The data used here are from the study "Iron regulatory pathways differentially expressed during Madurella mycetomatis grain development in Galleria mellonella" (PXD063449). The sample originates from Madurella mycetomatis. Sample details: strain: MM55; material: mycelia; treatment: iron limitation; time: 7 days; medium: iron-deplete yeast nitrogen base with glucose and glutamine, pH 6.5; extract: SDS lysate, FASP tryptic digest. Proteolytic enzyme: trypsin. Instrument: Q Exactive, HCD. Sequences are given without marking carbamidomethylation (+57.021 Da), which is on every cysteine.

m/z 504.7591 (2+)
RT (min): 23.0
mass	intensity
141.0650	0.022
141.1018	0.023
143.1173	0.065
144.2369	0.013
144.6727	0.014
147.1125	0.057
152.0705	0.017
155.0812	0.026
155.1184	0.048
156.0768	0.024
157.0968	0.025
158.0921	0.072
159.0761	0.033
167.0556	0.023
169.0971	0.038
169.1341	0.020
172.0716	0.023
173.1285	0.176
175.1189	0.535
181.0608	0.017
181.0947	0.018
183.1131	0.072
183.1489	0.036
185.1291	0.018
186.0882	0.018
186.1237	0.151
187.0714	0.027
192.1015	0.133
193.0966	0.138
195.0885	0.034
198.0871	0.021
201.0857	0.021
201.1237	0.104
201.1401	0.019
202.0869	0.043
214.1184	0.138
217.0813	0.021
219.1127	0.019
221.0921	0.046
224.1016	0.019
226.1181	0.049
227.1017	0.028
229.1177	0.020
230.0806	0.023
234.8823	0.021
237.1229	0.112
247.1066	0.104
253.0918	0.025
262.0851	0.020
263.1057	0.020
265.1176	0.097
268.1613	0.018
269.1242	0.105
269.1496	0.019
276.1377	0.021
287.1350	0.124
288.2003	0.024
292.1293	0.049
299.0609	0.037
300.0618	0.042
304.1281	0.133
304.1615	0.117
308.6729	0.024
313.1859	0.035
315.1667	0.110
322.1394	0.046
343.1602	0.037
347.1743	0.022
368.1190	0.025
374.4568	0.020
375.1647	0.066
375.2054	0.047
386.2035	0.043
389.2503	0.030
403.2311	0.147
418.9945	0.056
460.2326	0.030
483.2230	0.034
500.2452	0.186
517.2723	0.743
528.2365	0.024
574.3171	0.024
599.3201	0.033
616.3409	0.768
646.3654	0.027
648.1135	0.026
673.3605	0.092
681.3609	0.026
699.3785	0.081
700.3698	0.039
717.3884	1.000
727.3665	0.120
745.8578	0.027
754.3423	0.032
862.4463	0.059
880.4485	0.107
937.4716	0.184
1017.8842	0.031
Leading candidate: AGYTVNVER (secure, 99%)
Elemental formula: C43H69N13O15
Theoretical neutral mass: 1007.5036 Da
Share of listed intensity explained: 74%
From protein: Saccharopine dehydrogenase [NAD(+), L-lysine-forming] (MMYC01_209256, A0A175VVA7)
Organism: Madurella mycetomatis
Fragment assignments: 175.12 y_1 +R, 304.16 y_2 +E, 403.23 y_3 +V, 517.27 y_4 +N, 616.34 y_5 +V, 308.67 y_5²⁺, 717.39 y_6 +T, 880.45 y_7 +Y, 937.47 y_8 +G, 292.13 b_3 +AGY, 158.09 y_1-NH3, 287.14 y_2-NH3, 386.20 y_3-NH3, 500.25 y_4-NH3, 599.32 y_5-NH3, 699.38 y_6-H2O, 862.45 y_7-H2O, 460.23 y_8-H2O²⁺, 375.16 b_4-H2O, 173.13 internal TV-CO, 183.11 internal TV-H2O, 186.12 internal VN-CO, 193.10 internal GY-CO, 201.12 internal TV, 214.12 internal VN, 221.09 internal GY, 229.12 internal VE, 237.12 internal YT-CO, 247.11 internal YT-H2O, 265.12 internal YT, 304.13 internal GYT-H2O, 313.19 internal VNV, 315.17 internal TVN, 322.14 internal GYT, 343.16 internal NVE